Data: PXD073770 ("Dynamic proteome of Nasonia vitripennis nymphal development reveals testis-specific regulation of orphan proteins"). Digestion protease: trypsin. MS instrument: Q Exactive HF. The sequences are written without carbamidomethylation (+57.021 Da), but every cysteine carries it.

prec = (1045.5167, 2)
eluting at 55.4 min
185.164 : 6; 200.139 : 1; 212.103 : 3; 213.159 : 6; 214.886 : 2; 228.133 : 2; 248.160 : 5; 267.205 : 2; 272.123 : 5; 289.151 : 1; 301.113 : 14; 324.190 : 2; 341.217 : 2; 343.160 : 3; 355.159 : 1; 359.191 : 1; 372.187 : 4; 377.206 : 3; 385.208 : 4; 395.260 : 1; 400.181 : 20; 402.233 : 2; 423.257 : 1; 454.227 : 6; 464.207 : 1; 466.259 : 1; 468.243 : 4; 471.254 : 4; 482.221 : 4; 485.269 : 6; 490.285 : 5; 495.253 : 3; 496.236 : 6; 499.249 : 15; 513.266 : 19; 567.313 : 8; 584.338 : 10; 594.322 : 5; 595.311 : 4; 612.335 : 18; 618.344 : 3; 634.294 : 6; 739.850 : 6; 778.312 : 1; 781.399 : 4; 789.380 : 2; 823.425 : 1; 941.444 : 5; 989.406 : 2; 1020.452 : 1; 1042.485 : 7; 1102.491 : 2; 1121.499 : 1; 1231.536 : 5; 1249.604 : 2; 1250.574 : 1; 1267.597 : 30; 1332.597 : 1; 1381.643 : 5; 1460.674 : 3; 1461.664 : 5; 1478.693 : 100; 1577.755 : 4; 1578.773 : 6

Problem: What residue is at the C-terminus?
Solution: K = lysine.

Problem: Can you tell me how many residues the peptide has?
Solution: A total of 18 residues.

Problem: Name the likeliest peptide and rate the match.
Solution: IVGDQVPNPQTCYQLETK (99%)

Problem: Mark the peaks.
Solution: 185.164 = a2 | 200.139 = internal QV-CO | 212.103 = internal PN | 213.159 = b2 | 228.133 = internal QV | 248.160 = y2 | 272.123 = internal VGD | 301.113 = internal GDQ | 343.160 = internal DQV | 359.191 = y3-H2O | 377.206 = y3 | 385.208 = b4 | 400.181 = internal VGDQ | 485.269 = a5 | 490.285 = y4 | 495.253 = b5-H2O | 496.236 = b5-NH3 | 513.266 = b5 | 584.338 = a6 | 594.322 = b6-H2O | 595.311 = b6-NH3 | 612.335 = b6 | 618.344 = y5 | 634.294 = y10^2 | 739.850 = y12^2 | 778.312 = internal PQTCYQ | 781.399 = y6 | 789.380 = y13^2 | 823.425 = b8 | 941.444 = y7 | 1042.485 = y8 | 1250.574 = y10-NH3 | 1267.597 = y10 | 1381.643 = y11 | 1460.674 = y12-H2O | 1461.664 = y12-NH3 | 1478.693 = y12 | 1577.755 = y13

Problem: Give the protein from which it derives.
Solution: Fatty acid synthase (A0A7M7H896), residues 2117 to 2134.

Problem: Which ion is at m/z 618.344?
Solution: Peak m/z 618.344 -> y5: the last 5 residues (QLETK), charge 1+.

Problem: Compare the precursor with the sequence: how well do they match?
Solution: Against the calculated m/z of 1045.5148, the error is +1.8 ppm.